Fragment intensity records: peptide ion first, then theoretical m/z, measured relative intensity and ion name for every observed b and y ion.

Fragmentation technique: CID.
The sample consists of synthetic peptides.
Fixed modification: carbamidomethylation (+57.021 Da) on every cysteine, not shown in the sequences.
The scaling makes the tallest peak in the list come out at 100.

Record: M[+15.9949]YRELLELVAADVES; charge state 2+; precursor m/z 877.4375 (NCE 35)
1. 532.776: 64 b8^2
2. 582.310: 18 b9^2
3. 591.262: 27 y6
4. 617.829: 36 b10^2
5. 653.347: 36 b11^2
6. 690.330: 9 y7
7. 710.861: 64 b12^2
8. 760.395: 64 b13^2
9. 803.415: 18 y8
10. 822.418: 18 b6
11. 824.916: 73 b14^2
12. 951.460: 18 b7
13. 1064.544: 27 b8
14. 1163.613: 100 b9
15. 1234.650: 27 b10
16. 1305.687: 45 b11
17. 1420.714: 9 b12
18. 1519.782: 9 b13

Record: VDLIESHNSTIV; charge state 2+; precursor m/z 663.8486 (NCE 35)
1. 215.103: 6 b2
2. 231.170: 6 y2
3. 328.187: 4 b3
4. 332.218: 2 y3
5. 419.250: 3 y4
6. 441.271: 5 b4
7. 443.717: 1 y8^2
8. 454.727: 2 b8^2
9. 498.243: 5 b9^2
10. 500.259: 6 y9^2
11. 533.293: 12 y5
12. 548.767: 30 b10^2
13. 556.801: 17 y10^2
14. 570.313: 8 b5
15. 605.309: 100 b11^2
16. 614.314: 24 y11^2
17. 670.352: 2 y6
18. 757.384: 7 y7
19. 886.427: 9 y8
20. 908.447: 6 b8
21. 995.479: 12 b9
22. 999.511: 5 y9
23. 1096.527: 41 b10
24. 1112.595: 9 y10
25. 1209.611: 4 b11

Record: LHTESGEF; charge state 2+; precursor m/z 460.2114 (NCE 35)
1. 166.086: 40 y1
2. 251.150: 3 b2
3. 295.129: 2 y2
4. 352.150: 3 y3
5. 377.672: 9 b7^2
6. 403.669: 2 y7^2
7. 439.182: 7 y4
8. 481.241: 5 b4
9. 568.273: 5 b5
10. 625.294: 6 b6
11. 669.273: 3 y6
12. 754.337: 100 b7

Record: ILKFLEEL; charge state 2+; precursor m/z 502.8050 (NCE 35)
1. 227.175: 27 b2
2. 261.145: 7 y2
3. 355.270: 7 b3
4. 372.736: 3 b6^2
5. 390.187: 16 y3
6. 437.258: 32 b7^2
7. 446.263: 4 y7^2
8. 615.423: 27 b5
9. 650.340: 18 y5
10. 744.465: 25 b6
11. 778.435: 100 y6
12. 873.508: 30 b7
13. 891.519: 12 y7

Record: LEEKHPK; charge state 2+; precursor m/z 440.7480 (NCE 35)
1. 147.113: 5 y1
2. 243.134: 53 b2
3. 244.166: 66 y2
4. 319.169: 31 b5^2
5. 319.685: 16 y5^2
6. 372.177: 18 b3
7. 381.224: 45 y3
8. 384.206: 8 y6^2
9. 500.271: 18 b4
10. 509.319: 22 y4
11. 637.330: 16 b5
12. 638.362: 100 y5
13. 734.383: 4 b6
14. 767.405: 3 y6